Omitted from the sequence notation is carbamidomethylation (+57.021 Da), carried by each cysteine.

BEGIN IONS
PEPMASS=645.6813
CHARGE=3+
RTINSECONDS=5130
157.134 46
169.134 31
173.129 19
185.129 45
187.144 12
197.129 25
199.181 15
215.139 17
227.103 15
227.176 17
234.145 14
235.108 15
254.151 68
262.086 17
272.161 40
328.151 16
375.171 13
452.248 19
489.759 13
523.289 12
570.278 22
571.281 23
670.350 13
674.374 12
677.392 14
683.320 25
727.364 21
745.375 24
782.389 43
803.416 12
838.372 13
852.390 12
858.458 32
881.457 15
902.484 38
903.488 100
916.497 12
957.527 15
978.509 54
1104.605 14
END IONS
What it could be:
  KATIDN[Deamidated]TIVPVVCGTAFK, probability 80%
Observed mass: 1934.022 Da
Annotation: y5 = 523.289, y6 = 683.320, y7 = 782.389, y8 = 881.457, y9 = 978.509, y9++ = 489.759, b7 = 745.375, b8 = 858.458, b9 = 957.527, b7-H2O = 727.364

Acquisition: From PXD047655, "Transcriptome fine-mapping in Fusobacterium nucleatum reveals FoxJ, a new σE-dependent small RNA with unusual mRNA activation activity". The sample analysed here came from Fusobacterium nucleatum subsp. nucleatum ATCC 23726. The sample: strain: ATCC 23726; material: cells; genome: NZ_CP028109.1. Digestion of the proteins employed trypsin. Spectra from Orbitrap Fusion, fragmentation method HCD.